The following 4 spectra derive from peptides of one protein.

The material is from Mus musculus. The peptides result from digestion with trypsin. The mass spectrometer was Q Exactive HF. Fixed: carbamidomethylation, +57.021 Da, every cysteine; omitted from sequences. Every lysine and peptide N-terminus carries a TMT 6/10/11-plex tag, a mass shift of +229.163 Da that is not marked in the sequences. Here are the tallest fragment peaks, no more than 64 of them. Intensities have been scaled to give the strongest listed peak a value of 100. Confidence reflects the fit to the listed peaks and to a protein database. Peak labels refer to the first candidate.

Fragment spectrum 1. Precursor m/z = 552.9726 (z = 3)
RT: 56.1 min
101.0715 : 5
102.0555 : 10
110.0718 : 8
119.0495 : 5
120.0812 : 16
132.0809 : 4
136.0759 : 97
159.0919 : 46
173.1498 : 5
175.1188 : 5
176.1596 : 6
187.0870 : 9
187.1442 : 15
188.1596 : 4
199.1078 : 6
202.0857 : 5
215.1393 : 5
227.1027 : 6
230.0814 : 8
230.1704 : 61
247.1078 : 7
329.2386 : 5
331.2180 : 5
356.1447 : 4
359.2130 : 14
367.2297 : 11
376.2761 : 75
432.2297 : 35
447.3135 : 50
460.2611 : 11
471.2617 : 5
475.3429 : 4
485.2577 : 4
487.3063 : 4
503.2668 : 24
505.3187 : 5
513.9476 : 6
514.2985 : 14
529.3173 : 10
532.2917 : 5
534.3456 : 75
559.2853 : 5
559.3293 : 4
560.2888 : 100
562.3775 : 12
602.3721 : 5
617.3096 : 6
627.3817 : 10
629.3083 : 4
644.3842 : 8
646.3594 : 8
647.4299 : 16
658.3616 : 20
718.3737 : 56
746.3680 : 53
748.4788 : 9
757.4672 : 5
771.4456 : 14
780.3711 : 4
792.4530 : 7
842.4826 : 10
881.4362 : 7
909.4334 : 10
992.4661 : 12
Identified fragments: b4 560.2888; imm Y 136.0759; y1 376.2761; y3 534.3456; whole tag 230.1704; a5 718.3737; b5 746.3680; y2 447.3135; imm W 159.0919; b2 432.2297; b3 503.2668; y4 647.4299; internal-TL-CO 187.1442; b7-H2O 992.4661; b6 909.4334; y5 748.4788; a6 881.4362; internal-TL 215.1393; a4 532.2917; b3-H2O 485.2577
Proposed peptide: SDAGWYTLSAK - near certain

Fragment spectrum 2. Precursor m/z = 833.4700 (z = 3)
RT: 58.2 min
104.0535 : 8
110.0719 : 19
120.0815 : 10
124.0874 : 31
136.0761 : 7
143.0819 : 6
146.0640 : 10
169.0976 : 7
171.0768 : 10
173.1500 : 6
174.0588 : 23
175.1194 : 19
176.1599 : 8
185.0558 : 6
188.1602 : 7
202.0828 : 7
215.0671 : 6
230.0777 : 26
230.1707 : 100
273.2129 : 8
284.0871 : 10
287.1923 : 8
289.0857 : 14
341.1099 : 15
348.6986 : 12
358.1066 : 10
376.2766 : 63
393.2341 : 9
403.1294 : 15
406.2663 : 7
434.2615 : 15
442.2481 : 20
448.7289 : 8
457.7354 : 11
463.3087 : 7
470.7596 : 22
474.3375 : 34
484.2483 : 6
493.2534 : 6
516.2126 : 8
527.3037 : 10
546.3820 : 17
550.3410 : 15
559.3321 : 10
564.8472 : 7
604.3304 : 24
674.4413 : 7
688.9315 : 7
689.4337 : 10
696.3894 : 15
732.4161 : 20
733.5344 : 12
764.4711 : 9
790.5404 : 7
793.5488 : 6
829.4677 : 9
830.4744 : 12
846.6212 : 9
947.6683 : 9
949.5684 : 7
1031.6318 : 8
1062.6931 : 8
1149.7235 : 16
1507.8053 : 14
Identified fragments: whole tag 230.1707; y1 376.2766; imm H 110.0719; b4 696.3894; y3 550.3410; b4++ 348.6986; b6++ 457.7354; b3 559.3321; y5 764.4711; imm M 104.0535; b6-H2O++ 448.7289; y8 1031.6318; y9++ 564.8472; y2 463.3087; b7++ 493.2534; b7-H2O++ 484.2483
Proposed peptide: ESLHMSALNSAPPAVTISSK - very likely

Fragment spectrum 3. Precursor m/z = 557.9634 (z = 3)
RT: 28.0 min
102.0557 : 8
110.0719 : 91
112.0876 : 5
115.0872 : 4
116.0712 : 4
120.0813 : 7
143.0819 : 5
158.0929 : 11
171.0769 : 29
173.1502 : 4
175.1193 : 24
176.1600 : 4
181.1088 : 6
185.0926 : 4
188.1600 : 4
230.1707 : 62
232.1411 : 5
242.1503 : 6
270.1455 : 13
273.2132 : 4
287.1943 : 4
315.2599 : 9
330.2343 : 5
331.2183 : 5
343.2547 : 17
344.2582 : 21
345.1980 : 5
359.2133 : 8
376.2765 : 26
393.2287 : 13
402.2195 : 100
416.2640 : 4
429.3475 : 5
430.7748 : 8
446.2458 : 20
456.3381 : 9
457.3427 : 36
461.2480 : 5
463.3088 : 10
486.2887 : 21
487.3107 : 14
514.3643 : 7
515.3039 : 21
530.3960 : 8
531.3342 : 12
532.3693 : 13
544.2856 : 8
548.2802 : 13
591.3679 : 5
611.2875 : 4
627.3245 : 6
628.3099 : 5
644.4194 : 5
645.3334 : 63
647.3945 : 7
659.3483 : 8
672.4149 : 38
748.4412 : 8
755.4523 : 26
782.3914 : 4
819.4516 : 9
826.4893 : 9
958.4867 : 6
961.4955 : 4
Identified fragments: imm H 110.0719; y6 645.3334; whole tag 230.1707; b4 672.4149; b5-CH4SO 755.4523; y1 175.1193; b2 446.2458; y5 548.2802; a3 531.3342; y1-NH3 158.0929; b6-CH4SO 826.4893; b5 819.4516; imm E 102.0557; b1 359.2133; y6-H2O 627.3245; a4 644.4194; y4 461.2480; y6-NH3 628.3099; a1 331.2183; y2 232.1411; imm R-NH3 112.0876; y7 782.3914
Proposed peptide: ESLLM[Oxidation]AHPSTQGR - near certain

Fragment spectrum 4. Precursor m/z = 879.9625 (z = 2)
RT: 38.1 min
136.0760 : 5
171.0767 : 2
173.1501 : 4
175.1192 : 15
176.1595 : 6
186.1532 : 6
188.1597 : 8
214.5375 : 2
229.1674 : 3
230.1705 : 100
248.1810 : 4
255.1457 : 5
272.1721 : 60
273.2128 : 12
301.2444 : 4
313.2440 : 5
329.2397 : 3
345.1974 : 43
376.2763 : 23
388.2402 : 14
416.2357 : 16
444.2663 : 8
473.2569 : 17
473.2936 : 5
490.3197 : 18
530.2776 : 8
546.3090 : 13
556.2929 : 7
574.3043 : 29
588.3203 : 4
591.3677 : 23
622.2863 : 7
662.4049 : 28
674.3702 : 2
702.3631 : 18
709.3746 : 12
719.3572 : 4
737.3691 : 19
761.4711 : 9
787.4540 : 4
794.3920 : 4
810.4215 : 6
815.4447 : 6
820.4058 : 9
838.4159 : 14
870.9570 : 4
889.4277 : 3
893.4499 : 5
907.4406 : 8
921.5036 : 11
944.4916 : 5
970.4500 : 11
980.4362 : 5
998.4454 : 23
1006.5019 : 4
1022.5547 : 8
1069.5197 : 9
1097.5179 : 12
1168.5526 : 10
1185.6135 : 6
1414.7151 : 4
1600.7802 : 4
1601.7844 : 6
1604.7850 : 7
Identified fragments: whole tag 230.1705; b1 345.1974; b4 574.3043; y4 662.4049; b7 998.4454; y3 591.3677; y1 376.2763; b5 737.3691; y2 490.3197; b3 473.2569; b2 416.2357; a2 388.2402; b6 838.4159; a4 546.3090; a5 709.3746; b8 1097.5179; a7 970.4500; y6 921.5036; b9 1168.5526; a8 1069.5197; b6-H2O 820.4058; y5 761.4711; y7 1022.5547; b4-H2O 556.2929; y8 1185.6135; a6 810.4215; y2-NH3 473.2936; imm Y 136.0760; b7-H2O 980.4362; b5-H2O 719.3572; y11 1414.7151; precursor-H2O++ 870.9570
Proposed peptide: DAGTYTCVATNK - near certain
Looks chimeric with: VDGSNLEGGSQQGPSTPPNTPDPR (3+), giving y1 175.1192; y2 272.1721; b2 444.2663; b4 588.3203; b5 702.3631; b6 815.4447; y8 893.4499; b7 944.4916

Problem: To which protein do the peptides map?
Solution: Myopalladin (Mypn, Q5DTJ9).

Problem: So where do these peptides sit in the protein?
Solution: ESLHMSALNSAPPAVTISSK (684-703), ESLLMAHPSTQGR (756-768), DAGTYTCVATNK (1135-1146), SDAGWYTLSAK (1234-1244).

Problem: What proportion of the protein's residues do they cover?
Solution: Coverage 4% (56/1315 residues).